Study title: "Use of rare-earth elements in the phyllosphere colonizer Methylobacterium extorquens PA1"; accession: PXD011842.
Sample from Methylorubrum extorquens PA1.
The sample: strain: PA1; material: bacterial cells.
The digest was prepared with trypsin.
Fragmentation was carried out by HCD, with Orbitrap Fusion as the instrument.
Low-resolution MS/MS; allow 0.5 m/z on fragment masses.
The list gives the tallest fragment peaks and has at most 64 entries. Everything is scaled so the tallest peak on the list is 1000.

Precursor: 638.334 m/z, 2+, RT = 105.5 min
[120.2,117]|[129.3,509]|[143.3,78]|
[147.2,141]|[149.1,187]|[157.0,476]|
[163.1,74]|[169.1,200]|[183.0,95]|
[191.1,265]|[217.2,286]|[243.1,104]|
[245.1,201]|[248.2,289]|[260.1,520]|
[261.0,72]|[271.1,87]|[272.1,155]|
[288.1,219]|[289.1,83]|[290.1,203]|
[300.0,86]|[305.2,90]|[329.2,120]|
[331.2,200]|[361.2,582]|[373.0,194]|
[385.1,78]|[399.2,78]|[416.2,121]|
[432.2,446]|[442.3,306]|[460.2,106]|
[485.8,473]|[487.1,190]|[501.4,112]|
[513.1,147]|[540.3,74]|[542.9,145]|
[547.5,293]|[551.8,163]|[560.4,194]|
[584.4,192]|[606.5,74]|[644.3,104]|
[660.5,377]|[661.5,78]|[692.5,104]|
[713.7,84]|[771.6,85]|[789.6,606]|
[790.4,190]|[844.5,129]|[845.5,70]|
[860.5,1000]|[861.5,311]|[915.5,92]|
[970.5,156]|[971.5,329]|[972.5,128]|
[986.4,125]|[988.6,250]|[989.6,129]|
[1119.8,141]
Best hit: (carb)-LMQAELDALTK 0.85
Molecular formula: C54H94N14O19S | Theoretical neutral mass: 1274.6540 Da | Matched intensity: 57% | Protein: Phosphoglycerate kinase (pgk, A9W5A7) | Residues: 172-182 | Species: Methylorubrum extorquens | Order not fixed by the main ion series: none
Peak annotations:
147.2 → y1+
248.2 → y2+
361.2 → y3+
432.2 → y4+
547.5 → y5+
660.5 → y6+
789.6 → y7+
860.5 → y8+
988.6 → y9+
1119.8 → y10+
560.4 → y10++
157.0 → b1+
288.1 → b2+
416.2 → b3+
487.1 → b4+
844.5 → b7+
915.5 → b8+
970.5 → y9-H2O+
399.2 → b3-NH3+
260.1 → a2+
129.3 → a1+ or y1-H2O+
661.5 → y6+ iso1
790.4 → y7+ iso1
845.5 → b7+ iso1
861.5 → y8+ iso1
989.6 → y9+ iso1